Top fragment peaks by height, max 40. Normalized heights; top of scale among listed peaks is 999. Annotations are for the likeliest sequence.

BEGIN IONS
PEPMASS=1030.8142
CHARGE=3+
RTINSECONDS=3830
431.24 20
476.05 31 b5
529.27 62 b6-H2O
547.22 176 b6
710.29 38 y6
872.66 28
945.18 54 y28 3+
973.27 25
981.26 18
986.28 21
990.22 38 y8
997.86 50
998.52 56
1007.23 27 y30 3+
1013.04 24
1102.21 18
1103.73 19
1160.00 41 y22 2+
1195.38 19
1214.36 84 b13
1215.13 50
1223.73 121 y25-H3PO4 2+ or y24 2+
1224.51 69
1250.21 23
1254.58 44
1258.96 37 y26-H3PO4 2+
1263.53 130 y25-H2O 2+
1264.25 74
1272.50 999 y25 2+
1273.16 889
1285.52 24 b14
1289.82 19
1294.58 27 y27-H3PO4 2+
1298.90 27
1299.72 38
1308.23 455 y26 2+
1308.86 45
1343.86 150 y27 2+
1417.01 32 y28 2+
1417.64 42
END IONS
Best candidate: AGEFAAPGALELSAATASASQAKLS[Phospho]PSSS[Phospho]PR
Certainty: very low
Next best: AGEFAAPGALELSAATASASQAKLS[Phospho]PSS[Phospho]SPR, very low; AGEFAAPGALELSAATASASQAKLS[Phospho]PS[Phospho]SSPR, very low; AGEFAAPGALELSAATAS[Phospho]ASQAKLSPSSS[Phospho]PR, very low

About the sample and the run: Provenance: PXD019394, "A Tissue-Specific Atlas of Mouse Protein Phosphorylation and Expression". Species: Mus musculus. Conditions of this sample: run type: fraction series; material: testis; extract: phosphopeptides, SCX-IMAC enrichment; fraction: 4. Digestion enzyme: trypsin. Mass spectrometer LTQ Orbitrap, fragmentation CID. Fragment tolerance: 0.5 m/z.